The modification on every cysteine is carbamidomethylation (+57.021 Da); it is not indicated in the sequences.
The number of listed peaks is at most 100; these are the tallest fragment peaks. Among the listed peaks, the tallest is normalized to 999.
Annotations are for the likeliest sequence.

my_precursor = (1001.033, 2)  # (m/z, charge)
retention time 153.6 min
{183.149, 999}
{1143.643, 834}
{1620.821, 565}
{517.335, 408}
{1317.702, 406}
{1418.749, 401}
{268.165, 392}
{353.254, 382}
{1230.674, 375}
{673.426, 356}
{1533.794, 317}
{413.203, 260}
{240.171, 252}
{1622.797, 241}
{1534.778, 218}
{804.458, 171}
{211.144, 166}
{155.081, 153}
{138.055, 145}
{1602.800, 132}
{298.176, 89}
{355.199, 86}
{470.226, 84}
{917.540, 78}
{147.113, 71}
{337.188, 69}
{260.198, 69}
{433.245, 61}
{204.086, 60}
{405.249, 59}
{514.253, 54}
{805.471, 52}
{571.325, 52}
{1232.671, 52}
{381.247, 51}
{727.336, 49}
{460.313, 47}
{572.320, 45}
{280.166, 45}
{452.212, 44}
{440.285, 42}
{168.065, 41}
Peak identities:
y1 +K	147.113
y2 +L	260.198
y4 +SL	460.313
y5 +G	517.335
y7 +GV	673.426
y8 +M	804.458
y9 +L	917.540
y11 +PE	1143.643
y11²⁺	572.320
y12 +S	1230.674
y13 +S	1317.702
y14 +T	1418.749
y15 +D	1533.794
y16 +S	1620.821
b3 +IGP	268.165
b4 +I	381.247
y16-H2O	1602.800
a3	240.171
a4	353.254
internal GP	155.081
internal PI-CO	183.149
internal PI	211.144
internal PIS-H2O	280.166
internal PIS	298.176
internal GPIS	355.199
internal PISD	413.203
internal PISDT	514.253
Proposed peptide: IGPISDTSSPELMGVGSLLK
Confidence in the match: high
Mods: none
Calculated mass: 2000.0500 Da
Order taken from the database: I1-P3, P10-E11, G14-V15, S17-L18

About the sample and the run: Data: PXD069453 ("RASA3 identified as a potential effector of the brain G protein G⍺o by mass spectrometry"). Sample: Mus musculus. Whole brain lysate pretreated with GDP or GTPγS; anti-Gαo or control IgG crosslinked-bead IP; short SDS-PAGE gel plug, in-gel trypsin digestion; nanoACQUITY UPLC C18, Q Exactive Plus DDA HCD. Conditions of this sample: material: whole brain lysate immunoprecipitate; treatment: anti-Gαo IP, GTPγS; dose: 100 µM nucleotide; extract: gel plug in-gel tryptic digest. Digestion: trypsin. Instrument = Q Exactive Plus.